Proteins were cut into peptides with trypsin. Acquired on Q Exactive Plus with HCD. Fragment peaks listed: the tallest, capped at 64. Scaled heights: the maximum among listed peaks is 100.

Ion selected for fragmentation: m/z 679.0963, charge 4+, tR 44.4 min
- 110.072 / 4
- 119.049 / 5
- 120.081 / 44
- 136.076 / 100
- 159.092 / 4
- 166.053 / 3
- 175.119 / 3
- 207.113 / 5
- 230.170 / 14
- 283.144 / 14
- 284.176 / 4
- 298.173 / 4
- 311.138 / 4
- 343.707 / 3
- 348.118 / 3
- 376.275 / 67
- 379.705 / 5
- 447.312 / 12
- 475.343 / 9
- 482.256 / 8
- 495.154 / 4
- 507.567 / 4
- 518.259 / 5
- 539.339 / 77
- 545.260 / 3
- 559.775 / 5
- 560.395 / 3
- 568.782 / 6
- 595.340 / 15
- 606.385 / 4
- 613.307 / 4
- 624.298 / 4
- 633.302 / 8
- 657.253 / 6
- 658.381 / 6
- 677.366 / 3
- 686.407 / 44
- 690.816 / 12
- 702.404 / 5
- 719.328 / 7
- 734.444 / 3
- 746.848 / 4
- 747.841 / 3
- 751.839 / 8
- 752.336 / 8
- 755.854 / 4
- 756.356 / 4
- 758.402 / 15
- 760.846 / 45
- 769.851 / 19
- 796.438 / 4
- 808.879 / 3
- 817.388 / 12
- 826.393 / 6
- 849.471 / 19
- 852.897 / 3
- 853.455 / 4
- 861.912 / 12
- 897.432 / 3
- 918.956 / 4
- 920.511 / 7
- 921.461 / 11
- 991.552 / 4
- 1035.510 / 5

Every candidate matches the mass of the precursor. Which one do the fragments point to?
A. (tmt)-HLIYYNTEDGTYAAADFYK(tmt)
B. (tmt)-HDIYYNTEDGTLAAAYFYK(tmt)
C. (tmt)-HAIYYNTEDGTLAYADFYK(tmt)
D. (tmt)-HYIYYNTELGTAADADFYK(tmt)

B. Compare the matched b and y ions: 5 for A, 23 for B, 7 for C and 5 for D.

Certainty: almost certain
Matched peaks: y1 376.275, y2 539.339, y3 686.407, y3^2+ 343.707, y4 849.471, y5 920.511, y6 991.552, b2 482.256, b3 595.340, b3^2+ 298.173, b4 758.402, b4^2+ 379.705, b5 921.461, b6 1035.510, b6^2+ 518.259, b7^2+ 568.782, b8^2+ 633.302, b9^2+ 690.816, b10^2+ 719.328, b11^2+ 769.851, b12^2+ 826.393, b13^2+ 861.912, b14^2+ 897.432, b7-H2O^2+ 559.775, b8-H2O^2+ 624.298, b11-H2O^2+ 760.846, b12-H2O^2+ 817.388, internal-YF-CO 283.144, internal-YF 311.138, H immonium 110.072, F immonium 120.081, Y immonium 136.076, tag ion 230.170